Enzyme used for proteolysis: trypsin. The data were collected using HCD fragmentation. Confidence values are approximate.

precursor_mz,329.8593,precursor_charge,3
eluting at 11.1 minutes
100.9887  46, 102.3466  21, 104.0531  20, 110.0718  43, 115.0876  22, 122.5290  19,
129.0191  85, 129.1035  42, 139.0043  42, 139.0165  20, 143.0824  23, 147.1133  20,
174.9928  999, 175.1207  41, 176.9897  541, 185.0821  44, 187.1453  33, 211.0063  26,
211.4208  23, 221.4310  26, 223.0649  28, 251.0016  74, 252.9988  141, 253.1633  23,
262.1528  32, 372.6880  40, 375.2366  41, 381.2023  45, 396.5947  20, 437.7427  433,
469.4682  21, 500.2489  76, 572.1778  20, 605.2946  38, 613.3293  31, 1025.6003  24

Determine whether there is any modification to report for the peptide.
Modifications to report: none.

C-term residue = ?
That is arginine (R).

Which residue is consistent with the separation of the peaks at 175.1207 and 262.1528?
Here the gap is 87.0321, a match for serine (S) with its residue mass of 87.0320.

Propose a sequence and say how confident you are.
ILRDDISR (confident)

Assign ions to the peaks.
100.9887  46 [?], 102.3466  21 [?], 104.0531  20 [?], 110.0718  43 [?], 115.0876  22 [?], 122.5290  19 [?],
129.0191  85 [?], 129.1035  42 [?], 139.0043  42 [?], 139.0165  20 [?], 143.0824  23 [?], 147.1133  20 [?],
174.9928  999 [?], 175.1207  41 [y1], 176.9897  541 [?], 185.0821  44 [?], 187.1453  33 [?], 211.0063  26 [?],
211.4208  23 [?], 221.4310  26 [?], 223.0649  28 [?], 251.0016  74 [?], 252.9988  141 [?], 253.1633  23 [?],
262.1528  32 [y2], 372.6880  40 [y6-NH3²⁺], 375.2366  41 [y3], 381.2023  45 [y6²⁺], 396.5947  20 [?], 437.7427  433 [y7²⁺],
469.4682  21 [?], 500.2489  76 [LRDD internal], 572.1778  20 [?], 605.2946  38 [y5], 613.3293  31 [b5], 1025.6003  24 [?]

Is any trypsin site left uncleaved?
Yes: after R3 (1 in all).